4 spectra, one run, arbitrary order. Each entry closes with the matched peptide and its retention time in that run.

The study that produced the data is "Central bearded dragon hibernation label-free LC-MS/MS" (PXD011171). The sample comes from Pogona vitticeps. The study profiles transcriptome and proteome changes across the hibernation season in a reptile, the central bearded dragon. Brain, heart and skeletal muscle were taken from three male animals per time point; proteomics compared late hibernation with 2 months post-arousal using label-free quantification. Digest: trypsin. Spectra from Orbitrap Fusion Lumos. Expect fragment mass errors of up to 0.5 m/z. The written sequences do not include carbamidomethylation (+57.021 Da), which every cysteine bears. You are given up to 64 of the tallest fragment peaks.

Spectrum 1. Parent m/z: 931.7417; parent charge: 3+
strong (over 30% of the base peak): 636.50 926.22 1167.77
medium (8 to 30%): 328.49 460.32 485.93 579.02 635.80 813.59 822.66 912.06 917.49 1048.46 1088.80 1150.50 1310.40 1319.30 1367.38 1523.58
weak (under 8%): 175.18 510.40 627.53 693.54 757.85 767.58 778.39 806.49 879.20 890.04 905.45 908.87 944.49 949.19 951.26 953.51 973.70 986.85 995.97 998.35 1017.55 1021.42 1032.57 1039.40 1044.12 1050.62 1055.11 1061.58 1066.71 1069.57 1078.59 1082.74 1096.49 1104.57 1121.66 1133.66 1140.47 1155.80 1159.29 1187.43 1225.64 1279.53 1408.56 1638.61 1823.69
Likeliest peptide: RSTDCSVQTDEEDNGEWEQPVRR (firm)
Peak assignments: 175.18 (y1); 328.49 (y5++); 460.32 (b4); 485.93 (y7++); 510.40 (y4-NH3); 579.02 (y9++); 635.80 (y10++); 693.54 (y11++); 757.85 (y12++); 778.39 (a7); 806.49 (b7); 813.59 (y13-H2O++); 822.66 (y13++); 912.06 (b16++); 917.49 (b8-NH3); 953.51 (y7-NH3); 1044.12 (y17++); 1078.59 (y18-H2O++); 1150.50 (b10); 1167.77 (y19++); 1279.53 (b11); 1310.40 (b22++ or y22-H2O++); 1319.30 (y22++); 1408.56 (b12); 1523.58 (b13); 1823.69 (b16)
Recorded at 41.4 min

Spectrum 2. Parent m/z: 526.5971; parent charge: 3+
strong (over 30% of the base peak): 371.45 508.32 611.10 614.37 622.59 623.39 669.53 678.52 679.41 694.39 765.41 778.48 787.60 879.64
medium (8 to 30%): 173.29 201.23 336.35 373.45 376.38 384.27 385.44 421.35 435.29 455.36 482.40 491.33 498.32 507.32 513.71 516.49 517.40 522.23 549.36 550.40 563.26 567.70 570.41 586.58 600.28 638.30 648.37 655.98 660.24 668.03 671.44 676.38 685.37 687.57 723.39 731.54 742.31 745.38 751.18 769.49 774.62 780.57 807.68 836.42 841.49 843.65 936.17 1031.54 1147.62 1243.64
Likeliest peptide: MGAVAVAAAAAATSMER (firm)
Peak assignments: 336.35 (b8++); 435.29 (y3); 516.49 (y11-H2O++); 522.23 (y4); 600.28 (b7); 623.39 (y5); 660.24 (y14++); 671.44 (b8); 676.38 (y6-H2O); 694.39 (y6); 742.31 (b9); 765.41 (y7); 836.42 (y8); 1031.54 (y11-H2O)
Recorded at 56.9 min

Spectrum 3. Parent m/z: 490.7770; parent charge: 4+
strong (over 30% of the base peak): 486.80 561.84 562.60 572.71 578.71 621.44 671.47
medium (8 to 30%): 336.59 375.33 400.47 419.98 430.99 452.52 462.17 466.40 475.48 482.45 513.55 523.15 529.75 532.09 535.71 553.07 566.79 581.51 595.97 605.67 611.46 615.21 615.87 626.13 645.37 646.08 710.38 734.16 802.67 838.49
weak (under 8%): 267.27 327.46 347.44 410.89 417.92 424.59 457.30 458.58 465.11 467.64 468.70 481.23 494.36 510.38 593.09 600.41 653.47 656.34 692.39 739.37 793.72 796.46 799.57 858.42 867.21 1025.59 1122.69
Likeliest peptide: VKEHSEKPPEKPVKAEK (firm)
Peak assignments: 336.59 (y6++ or y9-H2O+++); 400.47 (y7++); 419.98 (b7++); 430.99 (b11+++); 465.11 (y8++); 466.40 (a4); 475.48 (y4); 494.36 (b4); 513.55 (y9++); 535.71 (y14+++); 561.84 (y10++); 578.71 (y15+++); 581.51 (b10++ or b5); 605.67 (b16+++); 621.44 (y16+++); 626.13 (y11++); 645.37 (b11++); 653.47 (y6-H2O); 671.47 (y6); 692.39 (b6-H2O); 710.38 (b6); 734.16 (y13++); 799.57 (y7); 802.67 (y14++); 838.49 (b7); 867.21 (y15++); 1025.59 (y9); 1122.69 (y10)
Recorded at 28.0 min

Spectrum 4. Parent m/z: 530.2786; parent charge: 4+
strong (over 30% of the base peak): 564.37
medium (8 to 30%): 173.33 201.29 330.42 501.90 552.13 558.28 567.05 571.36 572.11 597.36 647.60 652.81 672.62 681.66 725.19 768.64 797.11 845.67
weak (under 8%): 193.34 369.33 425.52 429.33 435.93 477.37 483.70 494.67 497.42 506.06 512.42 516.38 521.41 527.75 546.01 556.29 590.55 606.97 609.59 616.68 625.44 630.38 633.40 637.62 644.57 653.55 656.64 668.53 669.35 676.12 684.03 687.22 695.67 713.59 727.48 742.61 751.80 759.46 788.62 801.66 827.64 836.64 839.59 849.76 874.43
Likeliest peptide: SLEVPGSSGYSSQTIKKGHR (firm)
Peak assignments: 201.29 (b2); 369.33 (y3); 429.33 (b4); 497.42 (y4); 564.37 (y16+++); 571.36 (y10++); 625.44 (y5); 652.81 (y11++); 681.66 (y12++); 725.19 (y13++); 768.64 (y14++); 797.11 (y15++); 839.59 (y7); 845.67 (y16++)
Recorded at 39.3 min